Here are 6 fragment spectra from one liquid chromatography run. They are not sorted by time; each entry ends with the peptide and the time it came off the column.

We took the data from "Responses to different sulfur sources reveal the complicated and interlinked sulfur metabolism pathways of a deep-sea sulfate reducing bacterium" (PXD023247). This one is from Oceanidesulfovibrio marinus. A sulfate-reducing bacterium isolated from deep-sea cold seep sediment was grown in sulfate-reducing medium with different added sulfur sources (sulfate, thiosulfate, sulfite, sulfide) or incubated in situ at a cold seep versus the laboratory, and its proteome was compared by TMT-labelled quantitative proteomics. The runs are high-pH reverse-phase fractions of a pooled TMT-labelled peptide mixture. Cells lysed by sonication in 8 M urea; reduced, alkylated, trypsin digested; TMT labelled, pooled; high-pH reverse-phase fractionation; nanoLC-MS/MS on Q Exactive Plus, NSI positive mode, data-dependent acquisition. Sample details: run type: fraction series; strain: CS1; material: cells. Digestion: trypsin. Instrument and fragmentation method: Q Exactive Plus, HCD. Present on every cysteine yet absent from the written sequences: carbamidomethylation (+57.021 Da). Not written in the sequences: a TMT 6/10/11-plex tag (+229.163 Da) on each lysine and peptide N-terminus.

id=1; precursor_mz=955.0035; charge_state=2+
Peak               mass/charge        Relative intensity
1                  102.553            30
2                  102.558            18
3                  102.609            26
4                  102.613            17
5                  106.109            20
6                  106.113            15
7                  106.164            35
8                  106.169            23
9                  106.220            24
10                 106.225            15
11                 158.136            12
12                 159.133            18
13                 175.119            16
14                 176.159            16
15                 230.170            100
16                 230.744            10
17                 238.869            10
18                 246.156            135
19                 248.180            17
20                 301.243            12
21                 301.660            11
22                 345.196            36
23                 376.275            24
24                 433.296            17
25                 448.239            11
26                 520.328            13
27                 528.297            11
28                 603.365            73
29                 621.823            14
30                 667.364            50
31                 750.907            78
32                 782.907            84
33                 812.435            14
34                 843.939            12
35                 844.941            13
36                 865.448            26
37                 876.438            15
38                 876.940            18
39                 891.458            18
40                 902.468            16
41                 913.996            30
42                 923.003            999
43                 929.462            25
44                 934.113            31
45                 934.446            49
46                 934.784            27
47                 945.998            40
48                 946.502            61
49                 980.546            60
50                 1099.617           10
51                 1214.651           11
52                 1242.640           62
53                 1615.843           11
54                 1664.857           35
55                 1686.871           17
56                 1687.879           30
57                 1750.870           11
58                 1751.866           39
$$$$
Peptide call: DYKDFDM(+15.99)SGK (very strong, 99%)
Interpreted peaks: 376.275 -> y1, 433.296 -> y2, 520.328 -> y3, 667.364 -> y4, 929.462 -> y6, 782.907 -> y9^2+, 345.196 -> b1, 980.546 -> b4, 1242.640 -> b6, 621.823 -> b6^2+, 603.365 -> y4-64, 750.907 -> y9-64^2+, 1214.651 -> a6, 923.003 -> prec-64^2+, 945.998 -> prec-18^2+, 230.170 -> cleaved tag, 946.502 -> prec-18^2+ iso1
tR = 25.2 min

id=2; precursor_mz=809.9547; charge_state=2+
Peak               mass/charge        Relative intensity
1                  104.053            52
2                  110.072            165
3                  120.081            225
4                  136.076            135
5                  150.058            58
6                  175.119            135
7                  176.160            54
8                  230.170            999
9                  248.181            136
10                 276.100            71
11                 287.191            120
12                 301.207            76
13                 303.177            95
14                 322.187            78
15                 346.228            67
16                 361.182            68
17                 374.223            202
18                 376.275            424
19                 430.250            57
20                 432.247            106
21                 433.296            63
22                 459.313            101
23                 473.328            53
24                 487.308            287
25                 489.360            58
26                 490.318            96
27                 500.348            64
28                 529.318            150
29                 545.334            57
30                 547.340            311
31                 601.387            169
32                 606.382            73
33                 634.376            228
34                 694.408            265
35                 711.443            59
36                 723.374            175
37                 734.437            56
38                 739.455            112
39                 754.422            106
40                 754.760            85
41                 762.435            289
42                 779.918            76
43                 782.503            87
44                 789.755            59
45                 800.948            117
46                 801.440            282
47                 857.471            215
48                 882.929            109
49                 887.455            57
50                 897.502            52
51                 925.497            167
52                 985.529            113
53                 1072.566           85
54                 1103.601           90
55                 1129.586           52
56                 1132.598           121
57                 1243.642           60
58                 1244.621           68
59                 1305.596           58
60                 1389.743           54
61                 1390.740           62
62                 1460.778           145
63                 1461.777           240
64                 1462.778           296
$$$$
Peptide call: GSLFQYFGNK (very strong, 99%)
Interpreted peaks: 376.275 -> y1, 490.318 -> y2, 547.340 -> y3, 694.408 -> y4, 857.471 -> y5, 985.529 -> y6, 1132.598 -> y7, 287.191 -> b1, 374.223 -> b2, 487.308 -> b3, 634.376 -> b4, 762.435 -> b5, 925.497 -> b6, 1072.566 -> b7, 1129.586 -> b8, 346.228 -> a2, 459.313 -> a3, 606.382 -> a4, 734.437 -> a5, 897.502 -> a6, 800.948 -> prec-18^2+, 801.440 -> prec-17^2+, 120.081 -> Imm-F, 136.076 -> Imm-Y, 230.170 -> cleaved tag
tR = 48.3 min

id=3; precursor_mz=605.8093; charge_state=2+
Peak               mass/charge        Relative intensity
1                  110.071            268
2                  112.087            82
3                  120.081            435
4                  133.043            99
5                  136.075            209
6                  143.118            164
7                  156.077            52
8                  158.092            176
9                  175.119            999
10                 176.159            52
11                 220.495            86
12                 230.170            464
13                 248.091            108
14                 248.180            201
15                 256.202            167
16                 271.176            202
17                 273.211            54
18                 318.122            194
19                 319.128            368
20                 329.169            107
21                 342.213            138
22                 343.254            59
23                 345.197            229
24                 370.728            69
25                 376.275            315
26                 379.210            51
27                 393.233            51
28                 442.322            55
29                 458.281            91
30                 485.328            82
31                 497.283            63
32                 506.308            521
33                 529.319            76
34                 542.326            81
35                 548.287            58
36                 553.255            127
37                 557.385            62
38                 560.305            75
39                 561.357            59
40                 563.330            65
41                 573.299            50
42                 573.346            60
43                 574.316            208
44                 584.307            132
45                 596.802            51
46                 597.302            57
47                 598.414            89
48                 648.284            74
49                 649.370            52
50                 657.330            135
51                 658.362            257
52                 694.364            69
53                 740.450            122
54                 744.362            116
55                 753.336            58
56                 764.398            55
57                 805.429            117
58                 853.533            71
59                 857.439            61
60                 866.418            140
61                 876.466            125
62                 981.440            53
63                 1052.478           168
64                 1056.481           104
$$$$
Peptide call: DLAEFACR (very strong, 99%)
Interpreted peaks: 175.119 -> y1, 553.255 -> y4, 753.336 -> y6, 866.418 -> y7, 345.197 -> b1, 458.281 -> b2, 529.319 -> b3, 658.362 -> b4, 805.429 -> b5, 876.466 -> b6, 158.092 -> y1-17, 318.122 -> y2-17, 596.802 -> prec-18^2+, 112.087 -> Imm-R-17, 120.081 -> Imm-F, 133.043 -> Imm-C(cam), 230.170 -> cleaved tag, 597.302 -> prec-18^2+ iso1
tR = 30.7 min

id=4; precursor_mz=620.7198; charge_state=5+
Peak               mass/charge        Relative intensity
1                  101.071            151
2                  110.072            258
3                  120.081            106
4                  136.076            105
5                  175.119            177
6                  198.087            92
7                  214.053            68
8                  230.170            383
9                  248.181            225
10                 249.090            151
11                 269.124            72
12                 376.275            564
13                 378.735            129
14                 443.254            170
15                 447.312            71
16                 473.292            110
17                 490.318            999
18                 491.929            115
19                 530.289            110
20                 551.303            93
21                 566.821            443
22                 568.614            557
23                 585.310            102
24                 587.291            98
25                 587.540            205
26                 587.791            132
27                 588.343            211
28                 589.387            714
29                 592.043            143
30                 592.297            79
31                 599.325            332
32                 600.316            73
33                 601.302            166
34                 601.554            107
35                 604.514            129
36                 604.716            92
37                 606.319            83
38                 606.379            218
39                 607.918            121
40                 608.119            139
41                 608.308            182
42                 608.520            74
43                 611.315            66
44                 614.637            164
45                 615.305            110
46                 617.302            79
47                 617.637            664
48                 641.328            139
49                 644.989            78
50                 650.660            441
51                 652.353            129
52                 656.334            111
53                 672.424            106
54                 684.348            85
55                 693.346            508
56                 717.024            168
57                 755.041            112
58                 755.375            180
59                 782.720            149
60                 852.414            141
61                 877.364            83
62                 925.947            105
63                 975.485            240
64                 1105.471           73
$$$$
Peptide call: SAYTPHKDDDDFVQANTM(+15.99)VNK (very strong, 99%)
Interpreted peaks: 376.275 -> y1, 490.318 -> y2, 589.387 -> y3, 551.303 -> b3, 652.353 -> b4, 491.929 -> b9^3+, 852.414 -> b11^2+, 568.614 -> b11^3+, 925.947 -> b12^2+, 617.637 -> b12^3+, 975.485 -> b13^2+, 650.660 -> b13^3+, 693.346 -> b14^3+, 717.024 -> b15^3+, 755.041 -> b16^3+, 473.292 -> y2-17, 672.424 -> y4-64, 607.918 -> prec-64^5+, 249.090 -> internal TM(+15.99), 101.071 -> Imm-Q, 110.072 -> Imm-H, 120.081 -> Imm-F, 136.076 -> Imm-Y, 230.170 -> cleaved tag, 608.119 -> prec-64^5+ iso1, 755.375 -> b16^3+ iso1
tR = 26.5 min

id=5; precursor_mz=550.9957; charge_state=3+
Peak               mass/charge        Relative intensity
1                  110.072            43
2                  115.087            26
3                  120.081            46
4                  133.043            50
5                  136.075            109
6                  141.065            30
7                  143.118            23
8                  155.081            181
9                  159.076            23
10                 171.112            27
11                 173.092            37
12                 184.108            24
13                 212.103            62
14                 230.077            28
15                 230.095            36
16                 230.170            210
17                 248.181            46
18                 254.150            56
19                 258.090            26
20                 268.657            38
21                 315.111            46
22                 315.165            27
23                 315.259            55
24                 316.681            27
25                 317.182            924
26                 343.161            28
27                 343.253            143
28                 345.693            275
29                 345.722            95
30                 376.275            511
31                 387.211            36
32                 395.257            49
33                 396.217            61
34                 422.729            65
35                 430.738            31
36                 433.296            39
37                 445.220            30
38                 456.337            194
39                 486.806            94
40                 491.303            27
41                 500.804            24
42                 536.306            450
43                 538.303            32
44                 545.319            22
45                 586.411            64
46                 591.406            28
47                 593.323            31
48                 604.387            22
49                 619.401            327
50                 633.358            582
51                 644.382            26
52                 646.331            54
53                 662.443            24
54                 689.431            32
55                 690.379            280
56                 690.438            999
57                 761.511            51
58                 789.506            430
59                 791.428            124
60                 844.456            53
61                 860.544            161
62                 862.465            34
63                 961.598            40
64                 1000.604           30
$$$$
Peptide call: ILYAVATGPCK (very strong, 99%)
Interpreted peaks: 376.275 -> y1, 536.306 -> y2, 268.657 -> y2^2+, 633.358 -> y3, 317.182 -> y3^2+, 690.379 -> y4, 345.693 -> y4^2+, 791.428 -> y5, 396.217 -> y5^2+, 862.465 -> y6, 343.253 -> b1, 456.337 -> b2, 619.401 -> b3, 690.438 -> b4, 789.506 -> b5, 860.544 -> b6, 961.598 -> b7, 387.211 -> y5-18^2+, 844.456 -> y6-18, 422.729 -> y6-18^2+, 1000.604 -> b8-18, 315.259 -> a1, 591.406 -> a3, 662.443 -> a4, 761.511 -> a5, 545.319 -> prec-17^3+, 141.065 -> internal TG-18, 143.118 -> internal AV-28, 155.081 -> internal GP, 159.076 -> internal TG, 171.112 -> internal AV, 173.092 -> internal AT, 230.095 -> internal PC-28, 258.090 -> internal PC, 315.111 -> internal GPC, 133.043 -> Imm-C(cam), 136.075 -> Imm-Y, 230.170 -> cleaved tag
tR = 43.5 min

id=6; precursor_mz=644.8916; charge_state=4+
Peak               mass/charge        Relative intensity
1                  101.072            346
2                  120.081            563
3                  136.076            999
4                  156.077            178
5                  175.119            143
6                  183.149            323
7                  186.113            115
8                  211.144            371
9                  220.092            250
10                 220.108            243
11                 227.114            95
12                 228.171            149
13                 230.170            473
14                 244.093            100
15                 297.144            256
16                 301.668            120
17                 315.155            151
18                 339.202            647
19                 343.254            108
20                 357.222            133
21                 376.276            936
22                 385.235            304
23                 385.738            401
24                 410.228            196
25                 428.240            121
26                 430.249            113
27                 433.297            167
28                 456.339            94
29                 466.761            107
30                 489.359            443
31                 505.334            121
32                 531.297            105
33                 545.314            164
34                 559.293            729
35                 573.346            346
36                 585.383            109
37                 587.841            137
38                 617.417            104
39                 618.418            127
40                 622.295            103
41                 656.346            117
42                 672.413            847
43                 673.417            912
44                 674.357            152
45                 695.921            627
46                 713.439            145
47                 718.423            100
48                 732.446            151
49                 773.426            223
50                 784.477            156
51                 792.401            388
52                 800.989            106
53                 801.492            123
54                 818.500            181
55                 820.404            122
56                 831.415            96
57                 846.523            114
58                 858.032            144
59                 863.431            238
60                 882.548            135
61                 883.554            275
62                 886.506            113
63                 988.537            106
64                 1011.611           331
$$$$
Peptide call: VDETVLFKPLLMDQLK (very strong, 98%)
Interpreted peaks: 376.276 -> y1, 489.359 -> y2, 617.417 -> y3, 732.446 -> y4, 674.357 -> b4, 773.426 -> b5, 886.506 -> b6, 695.921 -> b8^2+, 800.989 -> b10^2+, 656.346 -> b4-18, 545.314 -> a3, 618.418 -> internal LFK, 101.072 -> Imm-Q, 120.081 -> Imm-F, 230.170 -> cleaved tag, 801.492 -> b10^2+ iso1
tR = 56.9 min